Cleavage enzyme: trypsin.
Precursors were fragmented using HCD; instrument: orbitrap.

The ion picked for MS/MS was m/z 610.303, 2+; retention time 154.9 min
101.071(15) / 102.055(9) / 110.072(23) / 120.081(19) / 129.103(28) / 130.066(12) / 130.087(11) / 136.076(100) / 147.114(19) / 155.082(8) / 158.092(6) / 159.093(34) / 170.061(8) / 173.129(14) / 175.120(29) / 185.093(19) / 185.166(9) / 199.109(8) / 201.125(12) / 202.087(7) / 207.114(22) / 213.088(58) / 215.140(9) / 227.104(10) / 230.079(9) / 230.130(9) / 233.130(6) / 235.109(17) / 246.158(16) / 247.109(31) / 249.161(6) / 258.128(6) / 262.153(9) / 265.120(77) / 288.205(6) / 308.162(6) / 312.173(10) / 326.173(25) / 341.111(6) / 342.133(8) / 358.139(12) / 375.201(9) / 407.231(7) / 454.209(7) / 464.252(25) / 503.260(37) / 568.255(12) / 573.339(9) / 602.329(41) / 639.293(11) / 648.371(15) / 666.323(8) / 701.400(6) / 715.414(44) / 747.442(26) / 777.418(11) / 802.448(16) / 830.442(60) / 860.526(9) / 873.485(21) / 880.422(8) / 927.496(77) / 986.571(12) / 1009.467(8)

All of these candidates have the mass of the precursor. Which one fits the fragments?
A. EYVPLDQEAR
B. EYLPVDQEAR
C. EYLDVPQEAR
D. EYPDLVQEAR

D fits best.

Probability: 99%
Identified fragments:
  101.071 immonium Q
  102.055 a1
  136.076 immonium Y
  158.092 y1-NH3
  175.120 y1
  185.093 int PD-CO
  213.088 int PD
  246.158 y2
  265.120 a2
  326.173 int PDL
  375.201 y3
  464.252 y8++
  503.260 y4
  602.329 y5
  715.414 y6
  830.442 y7
  927.496 y8
Probably co-isolated: DNQIVTLTASR, charge 2, m/z 609.33; its peaks: b2 230.079, y2 262.153, b3 358.139, y6 648.371, y7 747.442, y8 860.526